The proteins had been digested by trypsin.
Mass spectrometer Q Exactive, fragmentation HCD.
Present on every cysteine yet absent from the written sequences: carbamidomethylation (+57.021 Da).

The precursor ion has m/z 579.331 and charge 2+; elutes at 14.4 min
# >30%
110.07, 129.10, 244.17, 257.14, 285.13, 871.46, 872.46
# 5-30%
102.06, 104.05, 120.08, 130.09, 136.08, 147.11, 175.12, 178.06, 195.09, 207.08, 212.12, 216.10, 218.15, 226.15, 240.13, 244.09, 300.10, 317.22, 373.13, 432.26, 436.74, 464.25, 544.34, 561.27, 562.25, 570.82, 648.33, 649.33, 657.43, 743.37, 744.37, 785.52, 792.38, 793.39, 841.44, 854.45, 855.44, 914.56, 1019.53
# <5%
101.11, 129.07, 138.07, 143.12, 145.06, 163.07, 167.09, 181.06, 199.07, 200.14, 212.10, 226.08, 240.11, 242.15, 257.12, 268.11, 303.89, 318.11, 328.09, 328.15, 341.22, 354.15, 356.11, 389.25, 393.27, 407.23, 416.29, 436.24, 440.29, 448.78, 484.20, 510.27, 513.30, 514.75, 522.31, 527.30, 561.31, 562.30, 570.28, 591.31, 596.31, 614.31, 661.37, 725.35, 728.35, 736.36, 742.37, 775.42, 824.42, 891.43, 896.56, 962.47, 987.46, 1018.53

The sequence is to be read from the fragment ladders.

With a charge of 2+, the precursor at m/z 579.331 amounts to 1156.647 Da as a neutral molecule.

Here is the y series, read from the C-terminus and starting from water plus a proton (19.018):
y1 147.11: +128.09 = K
y2 218.15: +71.04 = A
y3 317.22: +99.07 = V
y4 416.29: +99.07 = V
y5 544.34: +128.05 = Q
y6 657.43: +113.09 = L/I
y7 785.52: +128.09 = K
y8 914.56: +129.04 = E
MH+ - last y ion: 243.09 = a gap (could be D + Q, or E + N, or G + W, in either order)

Starting from a proton (1.007), the b series reads from the N-terminus:
b2 244.09: +243.08 = a gap (could be D + Q, or E + N, or G + W, in either order)
b3 373.13: +129.04 = E
b5 614.31: +241.18 = a gap (could be K + L/I, in either order)
b6 742.37: +128.06 = Q
b7 841.44: +99.07 = V
Final b -> MH+ less water: 298.20 = a gap of unknown composition

So far the sequence reads [243.08 Da]EKLQVVAK, with masses in place of the unread parts. Read L as L or I.

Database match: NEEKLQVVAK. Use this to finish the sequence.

243.08 = NE (calculated 243.086)
Whole peptide: calculated 1156.645 Da, measured 1156.647.

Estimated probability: 0.99
Ions assigned: 147.11: y1 | 218.15: y2 | 317.22: y3 | 416.29: y4 | 544.34: y5 | 657.43: y6 | 785.52: y7 | 393.27: y7^2+ | 914.56: y8 | 522.31: y9^2+ | 244.09: b2 | 373.13: b3 | 614.31: b5 | 742.37: b6 | 841.44: b7 | 129.10: y1-H2O | 130.09: y1-NH3 | 200.14: y2-H2O | 896.56: y8-H2O | 448.78: y8-H2O^2+ | 513.30: y9-H2O^2+ | 226.08: b2-H2O | 356.11: b3-NH3 | 484.20: b4-NH3 | 596.31: b5-H2O | 725.35: b6-NH3 | 824.42: b7-NH3 | 216.10: a2 | 570.82: prec-NH3^2+ | 341.22: int LQV | 440.29: int LQVV | 101.11: imm(K) | 102.06: imm(E)